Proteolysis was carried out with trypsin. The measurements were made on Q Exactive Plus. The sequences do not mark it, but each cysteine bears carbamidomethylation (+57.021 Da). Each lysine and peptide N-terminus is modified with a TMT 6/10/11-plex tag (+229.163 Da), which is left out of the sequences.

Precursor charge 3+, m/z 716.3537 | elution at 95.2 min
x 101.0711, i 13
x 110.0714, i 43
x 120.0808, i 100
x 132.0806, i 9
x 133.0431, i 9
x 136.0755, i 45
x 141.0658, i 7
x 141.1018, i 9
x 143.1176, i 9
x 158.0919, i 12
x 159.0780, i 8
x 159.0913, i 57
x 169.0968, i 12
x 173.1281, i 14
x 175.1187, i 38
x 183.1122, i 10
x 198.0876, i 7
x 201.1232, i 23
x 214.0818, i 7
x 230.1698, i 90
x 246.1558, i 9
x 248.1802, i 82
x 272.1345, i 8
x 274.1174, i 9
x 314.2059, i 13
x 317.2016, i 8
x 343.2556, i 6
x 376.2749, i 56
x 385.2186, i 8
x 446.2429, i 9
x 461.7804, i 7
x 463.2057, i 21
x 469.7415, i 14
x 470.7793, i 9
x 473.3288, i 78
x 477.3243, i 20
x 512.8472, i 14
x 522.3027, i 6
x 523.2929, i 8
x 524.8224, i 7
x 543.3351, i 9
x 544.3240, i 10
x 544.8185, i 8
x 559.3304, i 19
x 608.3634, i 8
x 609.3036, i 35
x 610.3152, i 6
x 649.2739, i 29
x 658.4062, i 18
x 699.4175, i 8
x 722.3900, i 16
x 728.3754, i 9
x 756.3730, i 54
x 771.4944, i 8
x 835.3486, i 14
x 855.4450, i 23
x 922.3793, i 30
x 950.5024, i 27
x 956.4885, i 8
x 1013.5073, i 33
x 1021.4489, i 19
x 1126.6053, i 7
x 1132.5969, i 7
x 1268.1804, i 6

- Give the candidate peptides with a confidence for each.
  DTYFVTGIVSWGEGCAR (very strong, 99%)

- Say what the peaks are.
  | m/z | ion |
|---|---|
| 175.12 | y(1) |
| 246.16 | y(2) |
| 463.21 | y(4) |
| 649.27 | y(6) |
| 835.35 | y(7) |
| 922.38 | y(8) |
| 1021.45 | y(9) |
| 446.24 | b(2) |
| 609.30 | b(3) |
| 756.37 | b(4) |
| 855.45 | b(5) |
| 956.49 | b(6) |
| 1013.51 | b(7) |
| 1126.61 | b(8) |
| 158.09 | y(1)-NH3 |
| 317.20 | a(1) |
| 728.38 | a(4) |
| 173.13 | int. VT-CO |
| 183.11 | int. VT-H2O |
| 201.12 | int. VT |
| 274.12 | int. SW |
| 120.08 | imm F |
| 133.04 | imm C(cam) |
| 136.08 | imm Y |
| 159.09 | imm W |
| 230.17 | cleaved tag |
Probably mixed in: SLEYLDLSFNQMTK (3+, m/z 716.38): y(1) 376.27, y(2) 477.32, b(3) 559.33, y(3) 608.36, b(4) 722.39, b(6) 950.50